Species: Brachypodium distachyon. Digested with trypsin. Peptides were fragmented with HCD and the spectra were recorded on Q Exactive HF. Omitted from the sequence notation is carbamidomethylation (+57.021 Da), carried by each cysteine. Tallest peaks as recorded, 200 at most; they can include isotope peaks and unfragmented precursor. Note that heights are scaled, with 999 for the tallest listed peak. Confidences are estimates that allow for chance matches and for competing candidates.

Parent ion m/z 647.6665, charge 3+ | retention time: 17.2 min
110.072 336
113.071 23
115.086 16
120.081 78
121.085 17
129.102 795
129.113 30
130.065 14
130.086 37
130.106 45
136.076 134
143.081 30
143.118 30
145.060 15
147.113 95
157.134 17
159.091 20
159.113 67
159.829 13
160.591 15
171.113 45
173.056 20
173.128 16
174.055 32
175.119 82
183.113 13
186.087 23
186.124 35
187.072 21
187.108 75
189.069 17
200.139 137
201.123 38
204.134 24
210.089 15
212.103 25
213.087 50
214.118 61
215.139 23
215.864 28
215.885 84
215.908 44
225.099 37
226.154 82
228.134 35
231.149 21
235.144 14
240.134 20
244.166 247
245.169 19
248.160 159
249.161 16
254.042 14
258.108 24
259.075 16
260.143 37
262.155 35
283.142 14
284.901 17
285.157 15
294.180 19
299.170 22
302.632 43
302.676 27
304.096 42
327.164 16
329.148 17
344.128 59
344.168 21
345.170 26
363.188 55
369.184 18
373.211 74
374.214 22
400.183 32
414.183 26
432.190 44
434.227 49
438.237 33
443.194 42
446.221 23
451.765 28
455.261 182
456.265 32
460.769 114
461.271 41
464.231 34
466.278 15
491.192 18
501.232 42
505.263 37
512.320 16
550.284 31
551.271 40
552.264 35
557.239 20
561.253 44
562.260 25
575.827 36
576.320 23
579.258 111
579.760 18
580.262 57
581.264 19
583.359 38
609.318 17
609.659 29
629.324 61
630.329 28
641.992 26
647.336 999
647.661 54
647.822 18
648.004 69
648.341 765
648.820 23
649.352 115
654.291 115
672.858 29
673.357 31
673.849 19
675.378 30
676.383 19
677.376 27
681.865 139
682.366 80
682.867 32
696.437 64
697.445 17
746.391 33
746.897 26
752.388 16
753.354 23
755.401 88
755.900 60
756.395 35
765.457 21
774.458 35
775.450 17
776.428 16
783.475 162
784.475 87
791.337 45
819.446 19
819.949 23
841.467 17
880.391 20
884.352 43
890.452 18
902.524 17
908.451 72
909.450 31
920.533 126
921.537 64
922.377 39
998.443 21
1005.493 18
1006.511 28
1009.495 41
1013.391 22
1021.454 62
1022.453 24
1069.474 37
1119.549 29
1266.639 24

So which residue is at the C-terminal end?
K = lysine.

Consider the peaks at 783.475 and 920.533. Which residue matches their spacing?
The gap equals 137.058 and corresponds to histidine (H), which has a residue mass of 137.059.

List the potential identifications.
DGMKFPDMVHSLKPNPK, probability 0.99

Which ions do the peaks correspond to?
y1-H2O: 129.102
H immonium: 110.072
y2: 244.166
y4: 455.261
y7: 783.475
y12 2+: 681.865
y8: 920.533
y8 2+: 460.769
b5: 579.258
y1: 147.113
y13 2+: 755.401
y7 isotope: 784.475
y2-H2O: 226.154
y12 2+ isotope: 682.366
F immonium: 120.081
y6: 696.437
y8 isotope: 921.537
b9: 1021.454
y13 2+ isotope: 755.900
internal-PDM: 344.128
b5 isotope: 580.262
parent 3+: 647.661
b7: 791.337
b5-H2O: 561.253
b4: 432.190
b3: 304.096
internal-PDMV: 443.194
y8 2+ isotope: 461.271
b8: 922.377
y5: 583.359
y1-NH3: 130.086
y10 2+: 575.827
y4 2+: 228.134
y13 2+ 2nd isotope: 756.395
internal-GMKF: 464.231
y4-NH3: 438.237
y13-H2O 2+: 746.391
y4 isotope: 456.265
y12 2+ 2nd isotope: 682.867
y12-NH3 2+: 673.357
y12-H2O 2+: 672.858
y8-H2O 2+: 451.765
b4-H2O: 414.183
y13-H2O 2+ isotope: 746.897
parent-NH3 3+: 641.992
b5-H2O isotope: 562.260
b9 isotope: 1022.453
y14 2+ isotope: 819.949
y7-H2O: 765.457
b2: 173.056
y2 isotope: 245.169
b5 2nd isotope: 581.264
y14 2+: 819.446
F immonium isotope: 121.085
y6 isotope: 697.445
y8-H2O: 902.524
y16 3+: 609.318
internal-HSLK: 466.278
a2: 145.060